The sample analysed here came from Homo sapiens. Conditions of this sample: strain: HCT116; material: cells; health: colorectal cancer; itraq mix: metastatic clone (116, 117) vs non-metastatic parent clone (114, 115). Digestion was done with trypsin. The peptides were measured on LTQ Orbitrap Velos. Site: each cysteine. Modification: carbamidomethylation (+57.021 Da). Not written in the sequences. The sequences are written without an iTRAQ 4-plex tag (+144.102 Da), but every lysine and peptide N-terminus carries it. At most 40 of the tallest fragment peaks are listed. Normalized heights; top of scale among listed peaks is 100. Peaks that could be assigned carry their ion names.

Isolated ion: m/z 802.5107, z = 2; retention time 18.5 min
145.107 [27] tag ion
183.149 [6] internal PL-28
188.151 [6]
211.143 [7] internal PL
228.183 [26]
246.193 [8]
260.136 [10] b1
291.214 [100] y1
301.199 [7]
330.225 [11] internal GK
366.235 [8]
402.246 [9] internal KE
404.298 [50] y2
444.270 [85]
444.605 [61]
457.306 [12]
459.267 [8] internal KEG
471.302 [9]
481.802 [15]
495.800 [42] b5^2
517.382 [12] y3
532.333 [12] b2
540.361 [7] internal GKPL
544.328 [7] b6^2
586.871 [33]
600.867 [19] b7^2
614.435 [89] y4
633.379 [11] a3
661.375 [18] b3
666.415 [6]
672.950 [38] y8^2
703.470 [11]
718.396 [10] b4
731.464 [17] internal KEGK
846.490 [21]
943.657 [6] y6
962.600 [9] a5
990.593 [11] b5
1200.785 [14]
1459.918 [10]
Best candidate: DKEGKPLLK (confidence 99%)
Modified residues: only the fixed ones; Formula: C62[13C]12H130N16[15N]4O18; Error: -5.5 ppm; Explained intensity: 62%; Backbone bonds with an ion: 8 of 8; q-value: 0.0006; Protein match: Elongation factor 2 (EEF2, P13639); Protein positions: 329-337; Species: Homo sapiens